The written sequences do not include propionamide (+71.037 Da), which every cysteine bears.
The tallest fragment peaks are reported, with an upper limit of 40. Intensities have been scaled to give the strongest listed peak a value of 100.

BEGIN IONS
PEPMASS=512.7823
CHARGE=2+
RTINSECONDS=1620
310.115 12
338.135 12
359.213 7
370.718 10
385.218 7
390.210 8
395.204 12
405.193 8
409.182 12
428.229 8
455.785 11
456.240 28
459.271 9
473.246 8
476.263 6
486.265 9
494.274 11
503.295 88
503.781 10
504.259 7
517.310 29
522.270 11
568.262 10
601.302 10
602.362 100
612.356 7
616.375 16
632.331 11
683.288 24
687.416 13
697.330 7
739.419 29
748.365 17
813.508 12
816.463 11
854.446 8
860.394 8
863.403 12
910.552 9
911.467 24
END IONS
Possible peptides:
  LGDHVTNLR (confidence 0.99)
Modifications: none; Chemical formula: C43H73N15O14; Calculated monoisotopic mass: 1023.5461 Da; Precursor mass error: +3.8 ppm; Explained intensity: 55%; Bonds covered: 5 of 8; Observed mass: 1023.550 Da; Peptide ends: one end was not made by the enzyme; Residues whose order the peaks leave open: T6-R9
Fragment annotation: 310.115 (int GDH), 385.218 (y3-NH3+), 405.193 (b4-H2O+), 409.182 (int GDHV), 456.240 (y8++), 486.265 (y4-NH3+), 494.274 (a5+), 503.295 (y4+), 503.781 (prec-H2O++), 522.270 (b5+), 602.362 (y5+), 739.419 (y6+), 854.446 (y7+), 911.467 (y8+)

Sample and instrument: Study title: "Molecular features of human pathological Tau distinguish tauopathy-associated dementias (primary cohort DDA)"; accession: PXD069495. The biological material was derived from Homo sapiens. Pathological Tau was isolated from post-mortem brains of people with different tauopathies (Alzheimer disease, familial AD, chronic traumatic encephalopathy, corticobasal degeneration, Pick's disease, progressive supranuclear palsy, dementia with Lewy bodies) and healthy controls to map disease-specific post-translational modifications. This subset holds data-dependent acquisition runs of sarkosyl-insoluble Tau fractions from Alzheimer disease and chronic traumatic encephalopathy cases. Recorded for this sample: material: cerebral cortex; clinical group: Alzheimer disease; extract: sarkosyl-insoluble fraction. Digested with trypsin. The data come from timsTOF Pro.